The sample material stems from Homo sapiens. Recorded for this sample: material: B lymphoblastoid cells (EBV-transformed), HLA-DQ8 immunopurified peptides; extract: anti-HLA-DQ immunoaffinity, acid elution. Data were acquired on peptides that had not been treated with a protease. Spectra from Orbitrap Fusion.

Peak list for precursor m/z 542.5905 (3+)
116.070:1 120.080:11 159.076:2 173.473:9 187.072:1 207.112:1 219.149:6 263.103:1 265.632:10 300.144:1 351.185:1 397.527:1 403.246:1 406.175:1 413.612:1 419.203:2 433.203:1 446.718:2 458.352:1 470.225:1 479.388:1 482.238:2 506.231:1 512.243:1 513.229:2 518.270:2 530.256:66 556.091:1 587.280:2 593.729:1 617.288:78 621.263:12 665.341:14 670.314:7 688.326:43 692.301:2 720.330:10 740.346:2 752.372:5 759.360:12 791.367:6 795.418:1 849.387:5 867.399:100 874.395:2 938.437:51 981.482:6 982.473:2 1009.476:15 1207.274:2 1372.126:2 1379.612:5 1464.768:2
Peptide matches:
#1 FVRFDSDAASPREE (near certain)
Elemental formula: C70H104N20O25
Bonds covered: 9 of 13
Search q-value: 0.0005
From protein: HLA class I histocompatibility antigen, B alpha chain (HLA-B, P01889)
Protein positions: 57-70
Precursor neutral mass: 1624.750 Da
Fragment matches: 120.080 [Imm-F], 159.076 [int(AS)], 187.072 [int(DA)], 219.149 [a2], 263.103 [int(FD)], 265.632 [y4++], 300.144 [y5-H2O++], 403.246 [b3], 419.203 [int(RFD)], 433.203 [y3], 512.243 [y4-H2O], 513.229 [y4-NH3], 518.270 [int(VRFD)], 530.256 [y4], 617.288 [y5], 665.341 [b5], 670.314 [y6-H2O], 688.326 [y6], 752.372 [b6], 759.360 [y7], 849.387 [b7-H2O], 867.399 [b7], 874.395 [y8], 938.437 [b8], 981.482 [a9], 1009.476 [b9], 1379.612 [y12]